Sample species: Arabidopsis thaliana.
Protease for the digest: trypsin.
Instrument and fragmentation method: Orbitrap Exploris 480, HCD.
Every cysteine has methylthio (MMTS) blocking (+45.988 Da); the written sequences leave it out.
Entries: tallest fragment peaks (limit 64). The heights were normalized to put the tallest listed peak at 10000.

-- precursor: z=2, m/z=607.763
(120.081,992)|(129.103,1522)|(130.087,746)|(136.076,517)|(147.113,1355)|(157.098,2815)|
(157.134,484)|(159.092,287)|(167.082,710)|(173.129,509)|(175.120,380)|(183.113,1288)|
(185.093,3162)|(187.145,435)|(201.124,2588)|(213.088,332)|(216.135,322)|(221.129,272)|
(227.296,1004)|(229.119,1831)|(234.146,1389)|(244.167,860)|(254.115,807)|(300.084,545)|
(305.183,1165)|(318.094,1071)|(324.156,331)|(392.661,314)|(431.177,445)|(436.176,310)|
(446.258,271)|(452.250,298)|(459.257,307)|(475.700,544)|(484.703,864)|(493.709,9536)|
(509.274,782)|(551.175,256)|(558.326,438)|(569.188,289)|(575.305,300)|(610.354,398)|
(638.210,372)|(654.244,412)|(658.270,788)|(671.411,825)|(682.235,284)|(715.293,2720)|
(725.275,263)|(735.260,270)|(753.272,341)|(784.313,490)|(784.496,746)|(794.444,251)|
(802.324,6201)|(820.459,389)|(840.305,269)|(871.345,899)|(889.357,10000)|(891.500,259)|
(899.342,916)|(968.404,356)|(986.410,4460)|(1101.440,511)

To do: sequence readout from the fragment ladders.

The precursor m/z of 607.763 at charge 2+ translates to a neutral mass of 1213.511 Da.

y series from the C-terminal end, starting value H2O + H+ (19.018):
y1 147.113: +128.095 = K
y2 234.146: +87.033 = S
y3 305.183: +71.037 = A
y4 452.250: +147.067 = F
y5 509.274: +57.024 = G
y6 658.270: +148.996 = C(+45.99)
y7 715.293: +57.023 = G
y8 802.324: +87.031 = S
y9 889.357: +87.033 = S
y10 986.410: +97.053 = P
y11 1101.440: +115.030 = D
Whole peptide (MH+) minus the last y ion: 113.08 = L/I

LDPSSGCGFASK, calculated mass 1213.511 Da, is the peptide that was matched. The mass differences alone cannot distinguish L from I.

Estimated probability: 99%
Interpreted peaks: 889.357 = y9, 493.709 = y10^2, 802.324 = y8, 986.410 = y10, 185.093 = int(PS), 157.098 = int(PS-CO), 715.293 = y7, 201.124 = a2, 229.119 = b2, 129.103 = y1-H2O, 234.146 = y2, 147.113 = y1, 305.183 = y3, 120.081 = imm(F), 871.345 = y9-H2O, 484.703 = y10-H2O^2, 658.270 = y6, 509.274 = y5, 130.087 = y1-NH3, 167.082 = int(PS-H2O), 1101.440 = y11, 784.313 = y8-H2O, 968.404 = y10-H2O, 213.088 = int(DP), 216.135 = y2-H2O, 392.661 = y8-H2O^2, 436.176 = y9-H2O^2, 452.250 = y4